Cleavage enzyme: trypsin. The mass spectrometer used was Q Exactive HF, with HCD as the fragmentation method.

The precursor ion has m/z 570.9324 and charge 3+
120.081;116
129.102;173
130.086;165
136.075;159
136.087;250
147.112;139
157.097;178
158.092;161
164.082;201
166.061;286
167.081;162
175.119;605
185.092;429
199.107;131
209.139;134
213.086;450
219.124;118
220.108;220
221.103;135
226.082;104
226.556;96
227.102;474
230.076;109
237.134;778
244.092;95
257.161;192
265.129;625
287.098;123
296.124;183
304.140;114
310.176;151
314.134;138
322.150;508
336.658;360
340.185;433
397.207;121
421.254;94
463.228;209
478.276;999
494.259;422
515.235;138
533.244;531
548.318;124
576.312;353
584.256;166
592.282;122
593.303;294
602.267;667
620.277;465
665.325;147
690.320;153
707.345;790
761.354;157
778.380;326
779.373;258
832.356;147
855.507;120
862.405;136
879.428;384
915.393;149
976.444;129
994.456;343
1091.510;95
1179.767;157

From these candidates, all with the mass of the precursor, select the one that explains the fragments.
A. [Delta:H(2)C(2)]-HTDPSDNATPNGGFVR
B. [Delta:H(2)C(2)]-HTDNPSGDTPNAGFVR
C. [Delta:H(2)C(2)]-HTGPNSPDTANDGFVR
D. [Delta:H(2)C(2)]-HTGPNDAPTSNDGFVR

It is C, [Delta:H(2)C(2)]-HTGPNSPDTANDGFVR. Matching b and y ions: 5 for A, 5 for B, 15 for C and 9 for D.

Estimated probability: 90%
Identified fragments: Imm-F 120.081, a1+ 136.087, internal SP-CO 157.097, y1-NH3+ 158.092, b1+ 164.082, internal SP-H2O 167.081, y1+ 175.119, internal SP 185.092, internal PD 213.086, internal ND 230.076, a2+ 237.134, y2-NH3+ 257.161, b2+ 265.129, internal NDG 287.098, internal PDT-H2O 296.124, b3-H2O+ 304.140, internal PDT 314.134, b3+ 322.150, y3+ 421.254, y4+ 478.276, b5-H2O+ 515.235, b5+ 533.244, a6+ 592.282, y5+ 593.303, b6-H2O+ 602.267, b6+ 620.277, y6-NH3+ 690.320, y6+ 707.345, y7-NH3+ 761.354, y7+ 778.380, b8+ 832.356, y8-NH3+ 862.405, y8+ 879.428, b9-H2O+ 915.393, y9-H2O+ 976.444, y9+ 994.456, y10+ 1091.510